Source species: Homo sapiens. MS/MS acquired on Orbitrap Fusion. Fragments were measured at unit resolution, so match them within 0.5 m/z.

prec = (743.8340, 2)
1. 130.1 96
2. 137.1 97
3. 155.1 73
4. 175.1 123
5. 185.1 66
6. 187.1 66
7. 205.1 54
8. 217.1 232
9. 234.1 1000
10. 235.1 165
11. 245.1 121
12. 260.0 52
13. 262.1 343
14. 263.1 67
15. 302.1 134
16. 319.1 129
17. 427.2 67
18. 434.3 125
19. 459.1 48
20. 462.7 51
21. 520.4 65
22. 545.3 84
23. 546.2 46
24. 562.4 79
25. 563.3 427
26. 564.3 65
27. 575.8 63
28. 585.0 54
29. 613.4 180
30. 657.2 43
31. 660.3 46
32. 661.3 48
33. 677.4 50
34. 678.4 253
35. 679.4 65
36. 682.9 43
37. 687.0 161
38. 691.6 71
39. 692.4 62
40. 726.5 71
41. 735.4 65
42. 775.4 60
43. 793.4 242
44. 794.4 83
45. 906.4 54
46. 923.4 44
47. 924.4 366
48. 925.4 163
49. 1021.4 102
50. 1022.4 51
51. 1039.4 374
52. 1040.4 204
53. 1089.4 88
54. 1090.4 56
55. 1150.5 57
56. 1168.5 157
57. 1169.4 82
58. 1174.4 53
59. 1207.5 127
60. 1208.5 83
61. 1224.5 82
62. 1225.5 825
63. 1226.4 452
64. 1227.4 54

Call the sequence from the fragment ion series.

For the precursor at m/z 743.8340 in charge state 2+, the neutral mass is 1485.653 Da.

y ladder, starting at 19.018 for water plus a proton, read from the C-terminus:
y 155.1: +136.1 = a gap (residues unknown)
y 434.3: +279.2 = a gap (residues unknown)
y 563.3: +129.0 = E
y 678.4: +115.1 = D
y 793.4: +115.0 = D
y 924.4: +131.0 = M
y 1039.4: +115.0 = D
y 1168.5: +129.1 = E
y 1225.5: +57.0 = G
Taking the last y ion from MH+ leaves 261.2 = a gap that may be C(+57.02) + T, or F + N, or M(+15.99) + N (this step gives no order)

For the b series, read from the N-terminus and start from a proton (1.007):
b2 262.1: +261.1 = a gap that may be C(+57.02) + T, or F + N, or M(+15.99) + N (this step gives no order)
b3 319.1: +57.0 = G

From these steps alone: [261.1 Da]GEDMDDE[279.2 Da][136.1 Da].

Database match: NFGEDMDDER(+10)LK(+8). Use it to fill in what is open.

261.1 Da is NF, whose residues add up to 261.111.
279.2 Da is R(+10)L, whose residues add up to 279.193.
136.1 Da is K(+8), whose residues add up to 136.109.
Total: 1485.652 Da calculated, 1485.653 Da from the precursor.

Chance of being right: 99%
Annotated peaks: 137.1: y1-H2O+, 155.1: y1+, 234.1: a2+, 245.1: b2-NH3+, 262.1: b2+, 302.1: b3-NH3+, 319.1: b3+, 434.3: y3+, 462.7: y7++, 520.4: y8++, 545.3: y4-H2O+, 563.3: y4+, 564.3: y4+ 13C, 575.8: y9-H2O++, 613.4: y10++, 660.3: y5-H2O+, 661.3: y5-NH3+, 678.4: y5+, 679.4: y5+ 13C, 687.0: y11++, 775.4: y6-H2O+, 793.4: y6+, 794.4: y6+ 13C, 906.4: y7-H2O+, 924.4: y7+, 925.4: y7+ 13C, 1021.4: y8-H2O+, 1039.4: y8+, 1040.4: y8+ 13C, 1150.5: y9-H2O+, 1168.5: y9+, 1169.4: y9+ 13C, 1207.5: y10-H2O+, 1225.5: y10+, 1226.4: y10+ 13C